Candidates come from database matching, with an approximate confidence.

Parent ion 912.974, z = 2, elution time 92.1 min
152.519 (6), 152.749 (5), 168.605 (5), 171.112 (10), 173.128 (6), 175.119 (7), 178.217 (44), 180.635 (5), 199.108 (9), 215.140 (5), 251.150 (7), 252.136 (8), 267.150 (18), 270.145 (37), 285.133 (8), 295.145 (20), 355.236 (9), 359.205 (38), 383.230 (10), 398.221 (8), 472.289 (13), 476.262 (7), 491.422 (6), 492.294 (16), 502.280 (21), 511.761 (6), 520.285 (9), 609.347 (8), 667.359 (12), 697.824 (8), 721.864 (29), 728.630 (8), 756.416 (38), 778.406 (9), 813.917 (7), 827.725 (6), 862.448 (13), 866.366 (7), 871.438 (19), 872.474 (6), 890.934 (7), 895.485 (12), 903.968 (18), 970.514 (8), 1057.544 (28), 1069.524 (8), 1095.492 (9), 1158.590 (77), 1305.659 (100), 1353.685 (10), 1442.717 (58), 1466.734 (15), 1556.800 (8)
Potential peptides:
1. TPALHFTSVDFHLPSR [secure, 99%]
Modifications: none
Molecular formula: C84H125N23O23
Calculated mass: 1823.9319 Da
Bond coverage: 14 of 15
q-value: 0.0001
Observed mass: 1823.933 Da
Residues the ladder does not order: P14-S15
Interpreted peaks:
171.112 → a2
175.119 → y1
199.108 → b2
251.150 → int LH
252.136 → b3-H2O
270.145 → b3
285.133 → int HF
355.236 → a4
359.205 → y3
383.230 → b4
398.221 → int LHF
472.289 → y4
492.294 → a5
502.280 → b5-H2O
520.285 → b5
609.347 → y5
667.359 → b6
721.864 → y12^2
756.416 → y6
778.406 → y13^2
813.917 → y14^2
862.448 → y15^2
871.438 → y7
903.968 → prec-H2O^2
970.514 → y8
1057.544 → y9
1069.524 → b10
1158.590 → y10
1305.659 → y11
1442.717 → y12
1466.734 → b13

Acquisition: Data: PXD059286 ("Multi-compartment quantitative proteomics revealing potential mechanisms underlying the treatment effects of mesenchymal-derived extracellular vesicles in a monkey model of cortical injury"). The analysed material came from Macaca mulatta. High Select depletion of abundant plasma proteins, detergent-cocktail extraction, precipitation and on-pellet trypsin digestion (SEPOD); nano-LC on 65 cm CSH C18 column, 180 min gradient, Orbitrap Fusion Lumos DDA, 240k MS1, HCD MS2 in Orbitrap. The sample: material: depleted plasma; health: cortical injury of primary motor cortex; time: 14 days after injury (before second infusion). Proteins were subjected to digestion with trypsin. Spectra were acquired by HCD fragmentation; the instrument was Orbitrap Fusion Lumos.